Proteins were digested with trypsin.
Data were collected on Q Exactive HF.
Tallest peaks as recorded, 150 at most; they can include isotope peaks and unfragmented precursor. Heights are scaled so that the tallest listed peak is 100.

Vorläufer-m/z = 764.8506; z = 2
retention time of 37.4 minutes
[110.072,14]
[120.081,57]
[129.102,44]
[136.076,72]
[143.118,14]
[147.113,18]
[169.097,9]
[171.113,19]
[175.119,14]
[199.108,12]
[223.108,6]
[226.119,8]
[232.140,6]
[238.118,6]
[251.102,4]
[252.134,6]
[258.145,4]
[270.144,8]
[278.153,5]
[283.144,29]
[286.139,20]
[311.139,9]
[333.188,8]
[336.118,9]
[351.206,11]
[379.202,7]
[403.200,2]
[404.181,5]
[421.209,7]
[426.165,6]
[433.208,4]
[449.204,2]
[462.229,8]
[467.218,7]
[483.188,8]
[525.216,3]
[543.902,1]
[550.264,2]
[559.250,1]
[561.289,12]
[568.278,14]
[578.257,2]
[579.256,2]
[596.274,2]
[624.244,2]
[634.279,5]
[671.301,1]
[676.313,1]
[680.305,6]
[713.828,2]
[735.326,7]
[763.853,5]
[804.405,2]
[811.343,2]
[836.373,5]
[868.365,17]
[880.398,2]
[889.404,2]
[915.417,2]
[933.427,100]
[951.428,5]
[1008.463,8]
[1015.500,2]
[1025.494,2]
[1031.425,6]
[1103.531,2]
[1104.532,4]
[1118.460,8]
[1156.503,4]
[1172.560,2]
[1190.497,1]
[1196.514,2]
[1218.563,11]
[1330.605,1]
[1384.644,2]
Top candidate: FYDGLPTTGDETGR
Confidence: 0.99
Other contenders: none
Modifications: none
Elemental formula: C66H97N17O25
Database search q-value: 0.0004
Order taken from the database: F1-Y2, G9-D10
Fragment annotation: 120.081: immonium F, 136.076: immonium Y, 143.118: GL-CO internal, 171.113: GL internal, 175.119: y1, 199.108: PT internal, 232.140: y2, 283.144: a2, 286.139: DGL internal, 311.139: b2, 333.188: y3, 336.118: YDG internal, 426.165: b3, 449.204: YDGL internal, 462.229: y4, 467.218: y9^2, 483.188: b4, 559.250: y5-H2O, 568.278: a5, 578.257: b5-H2O, 596.274: b5, 634.279: y6, 735.326: y7, 836.373: y8, 915.417: y9-H2O, 933.427: y9, 1103.531: y11, 1196.514: b11, 1218.563: y12